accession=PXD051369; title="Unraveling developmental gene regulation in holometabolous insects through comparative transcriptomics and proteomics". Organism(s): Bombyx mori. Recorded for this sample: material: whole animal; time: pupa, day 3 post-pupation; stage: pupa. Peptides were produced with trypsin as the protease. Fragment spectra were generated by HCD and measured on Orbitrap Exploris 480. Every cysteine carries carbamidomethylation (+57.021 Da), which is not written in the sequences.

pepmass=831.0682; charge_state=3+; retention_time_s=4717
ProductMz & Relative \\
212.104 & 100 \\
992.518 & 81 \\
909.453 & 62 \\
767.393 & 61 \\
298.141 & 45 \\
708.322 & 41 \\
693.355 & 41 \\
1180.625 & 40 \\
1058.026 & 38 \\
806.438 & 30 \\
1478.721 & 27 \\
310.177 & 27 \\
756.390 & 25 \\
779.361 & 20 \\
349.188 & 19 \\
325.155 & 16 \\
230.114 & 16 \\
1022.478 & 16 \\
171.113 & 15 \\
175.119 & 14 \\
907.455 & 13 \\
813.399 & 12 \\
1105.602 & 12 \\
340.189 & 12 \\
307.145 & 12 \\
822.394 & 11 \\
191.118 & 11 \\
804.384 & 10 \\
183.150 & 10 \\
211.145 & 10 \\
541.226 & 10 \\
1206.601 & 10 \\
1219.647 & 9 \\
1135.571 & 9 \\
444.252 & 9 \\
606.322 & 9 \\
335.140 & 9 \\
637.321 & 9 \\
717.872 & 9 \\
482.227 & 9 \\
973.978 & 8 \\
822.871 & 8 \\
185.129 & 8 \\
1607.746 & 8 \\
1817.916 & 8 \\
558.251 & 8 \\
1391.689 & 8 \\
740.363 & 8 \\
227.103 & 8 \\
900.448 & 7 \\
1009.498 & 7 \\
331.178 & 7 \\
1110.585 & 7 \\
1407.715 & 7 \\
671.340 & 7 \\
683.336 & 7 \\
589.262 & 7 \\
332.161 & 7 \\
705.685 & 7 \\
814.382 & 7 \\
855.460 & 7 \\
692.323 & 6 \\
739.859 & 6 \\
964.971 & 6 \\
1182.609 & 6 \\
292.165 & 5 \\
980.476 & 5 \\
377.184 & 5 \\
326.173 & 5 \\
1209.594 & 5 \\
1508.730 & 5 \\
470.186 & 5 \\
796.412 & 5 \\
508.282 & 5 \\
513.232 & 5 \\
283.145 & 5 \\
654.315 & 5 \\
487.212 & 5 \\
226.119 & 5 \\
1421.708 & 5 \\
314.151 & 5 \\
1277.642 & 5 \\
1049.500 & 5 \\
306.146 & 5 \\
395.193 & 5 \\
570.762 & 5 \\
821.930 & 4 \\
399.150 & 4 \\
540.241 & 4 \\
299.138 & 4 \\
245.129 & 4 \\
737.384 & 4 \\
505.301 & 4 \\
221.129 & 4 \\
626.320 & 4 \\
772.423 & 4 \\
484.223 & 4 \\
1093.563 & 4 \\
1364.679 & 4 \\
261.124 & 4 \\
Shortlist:
1. GTAFPAEPLEGGSAAIDKAPEGDYK: 0.90
Theoretical neutral mass: 2490.1914 Da | Species: Bombyx mori | Measured neutral mass: 2490.183 Da
Identified fragments: b3-18 = 212.10; b3 = 230.11; y2-18 = 292.17; PAE internal = 298.14; y2 = 310.18; EPL internal = 340.19; a4 = 349.19; b4 = 377.18; PAEP internal = 395.19; PEGD internal = 399.15; y4 = 482.23; PAEPL internal = 508.28; PAEPLE internal = 637.32; y6 = 708.32; y15^2 = 739.86; y15^2 M+1 = 740.36; y7 = 779.36; y16^2 = 804.38; y18-18^2 = 900.45; y8 = 907.46; y18^2 = 909.45; y19-18^2 = 964.97; y19^2 = 973.98; y20^2 = 1009.50; y9 = 1022.48; y21-17^2 = 1049.50; y21^2 = 1058.03; y10 = 1135.57; y11 = 1206.60; y12 = 1277.64; y13 = 1364.68; y14 = 1421.71; y15 = 1478.72; y16 = 1607.75; y18 = 1817.92
Another precursor seems to contribute: IASGDNIWISGTSVSR/2 at m/z 831.93, with y1 = 175.12; b2 = 185.13; b6 = 558.25; y6 = 606.32; b7 = 671.34; y7 = 693.36; y8 = 806.44; y9 = 992.52; y10 = 1105.60; y11 = 1219.65; y13 = 1391.69